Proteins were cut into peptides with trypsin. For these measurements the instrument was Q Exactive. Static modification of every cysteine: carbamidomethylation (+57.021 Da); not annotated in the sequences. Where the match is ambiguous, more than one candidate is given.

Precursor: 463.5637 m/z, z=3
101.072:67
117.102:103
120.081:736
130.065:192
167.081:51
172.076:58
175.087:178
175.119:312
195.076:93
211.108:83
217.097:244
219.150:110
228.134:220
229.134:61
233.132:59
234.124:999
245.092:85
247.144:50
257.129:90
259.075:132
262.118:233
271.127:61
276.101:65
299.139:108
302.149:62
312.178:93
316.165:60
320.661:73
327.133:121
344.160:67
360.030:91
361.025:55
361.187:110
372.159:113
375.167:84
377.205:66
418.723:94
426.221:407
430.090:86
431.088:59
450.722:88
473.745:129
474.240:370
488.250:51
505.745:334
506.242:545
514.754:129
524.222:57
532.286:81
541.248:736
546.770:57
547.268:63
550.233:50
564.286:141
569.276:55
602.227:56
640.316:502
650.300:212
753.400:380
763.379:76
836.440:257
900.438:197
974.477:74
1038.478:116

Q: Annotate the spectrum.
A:
234.124,a2
541.248,y4
120.081,immonium F
506.242,y8-NH3^2+
640.316,y5
426.221,y3
753.400,y6
505.745,y8-H2O^2+
175.119,y1
836.440,y7-CH4SO
262.118,b2
228.134,int(VQ)
900.438,y7
564.286,y9^2+
514.754,y8^2+
361.187,b3
219.150,int(FV-CO)
418.723,y7-CH4SO^2+
312.178,y2
450.722,y7^2+
245.092,b2-NH3
375.167,int(VQM(ox))
532.286,y9-CH4SO^2+
320.661,y5^2+
101.072,immonium Q
344.160,b3-NH3
377.205,y6^2+
276.101,int(QM(ox))
271.127,y4^2+
524.222,y4-NH3
247.144,int(FV)

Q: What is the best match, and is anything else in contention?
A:
1. NFVQM(ox)LVDNHR | very high, 99%

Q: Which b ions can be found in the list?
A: b2 and b3.